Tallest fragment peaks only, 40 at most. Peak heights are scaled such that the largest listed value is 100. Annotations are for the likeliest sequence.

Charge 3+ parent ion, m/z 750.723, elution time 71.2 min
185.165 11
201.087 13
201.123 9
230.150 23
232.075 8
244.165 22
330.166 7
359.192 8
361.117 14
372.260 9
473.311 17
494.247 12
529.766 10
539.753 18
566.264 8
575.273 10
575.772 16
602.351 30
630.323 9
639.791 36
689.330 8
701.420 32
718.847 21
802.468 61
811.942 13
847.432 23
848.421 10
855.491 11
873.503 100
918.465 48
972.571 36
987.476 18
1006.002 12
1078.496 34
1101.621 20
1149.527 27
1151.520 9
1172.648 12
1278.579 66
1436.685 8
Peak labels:
185.165: a2
201.087: EA internal
201.123: TV internal
230.150: TK internal
232.075: AC(+57.02) internal
244.165: y2
330.166: TVE internal
359.192: ETK internal
361.117: EAC(+57.02) internal
372.260: y3
473.311: y4
539.753: b9++
566.264: b10-H2O++
575.273: b10++
602.351: y5
639.791: b11++
689.330: b12++
701.420: y6
802.468: y7
847.432: b7
855.491: y8-H2O
873.503: y8
918.465: b8
972.571: y9
1078.496: b9
1101.621: y10
1149.527: b10
1172.648: y11
1278.579: b11
Possible identities:
#1 VLDRFSEAC(+57.02)AEVATVETKPK: very strong, 99%
PTMs: carbamidomethylation on C9
Chemical formula: C97H160N26O33S
Monoisotopic mass: 2249.1362 Da
Share of listed intensity explained: 84%
Bonds covered: 12 of 19
Measured neutral mass: 2249.147 Da
Residues the ladder does not order: V1-E7, P19-K20

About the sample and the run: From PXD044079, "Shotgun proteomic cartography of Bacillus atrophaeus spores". Sample species: Bacillus atrophaeus ATCC 9372. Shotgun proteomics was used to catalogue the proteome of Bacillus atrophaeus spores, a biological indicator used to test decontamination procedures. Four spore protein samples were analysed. Recorded for this sample: strain: ATCC 9372; material: spores; extract: SDS-PAGE single band, trypsin digest. Cleavage enzyme: trypsin. Run on Q Exactive HF.